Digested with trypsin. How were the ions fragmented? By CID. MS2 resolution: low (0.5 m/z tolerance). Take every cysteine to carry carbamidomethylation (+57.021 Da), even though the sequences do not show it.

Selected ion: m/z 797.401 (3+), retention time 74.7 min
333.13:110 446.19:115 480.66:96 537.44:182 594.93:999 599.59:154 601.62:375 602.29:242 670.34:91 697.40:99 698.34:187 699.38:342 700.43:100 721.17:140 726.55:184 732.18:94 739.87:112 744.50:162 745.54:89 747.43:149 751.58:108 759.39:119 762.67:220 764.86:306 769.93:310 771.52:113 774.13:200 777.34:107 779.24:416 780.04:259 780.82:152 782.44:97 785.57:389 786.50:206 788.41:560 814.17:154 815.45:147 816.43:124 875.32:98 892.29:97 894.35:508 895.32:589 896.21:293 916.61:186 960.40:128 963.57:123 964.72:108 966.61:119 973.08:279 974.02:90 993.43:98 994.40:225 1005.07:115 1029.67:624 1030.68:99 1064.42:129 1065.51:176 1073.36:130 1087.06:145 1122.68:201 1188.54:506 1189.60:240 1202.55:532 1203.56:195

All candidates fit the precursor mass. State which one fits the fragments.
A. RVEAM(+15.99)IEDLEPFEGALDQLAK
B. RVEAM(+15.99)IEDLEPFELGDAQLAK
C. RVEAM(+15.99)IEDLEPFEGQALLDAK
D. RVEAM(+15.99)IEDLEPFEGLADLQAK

RVEAM(+15.99)IEDLEPFEGQALLDAK, choice C.

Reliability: almost certain
What each peak is: 333.13 y3, 446.19 y4, 537.44 b9(2+) or y10-H2O(2+), 594.93 y11(2+), 601.62 b10(2+), 698.34 b6-H2O, 699.38 b6-NH3, 700.43 b6-NH3+i, 788.41 b13(2+), 815.45 y8, 894.35 y16(2+), 916.61 b16(2+), 960.40 b8, 973.08 b17(2+), 1029.67 b18(2+), 1087.06 b19(2+), 1122.68 b20(2+), 1188.54 y11, 1189.60 y11+i, 1202.55 b10, 1203.56 b10+i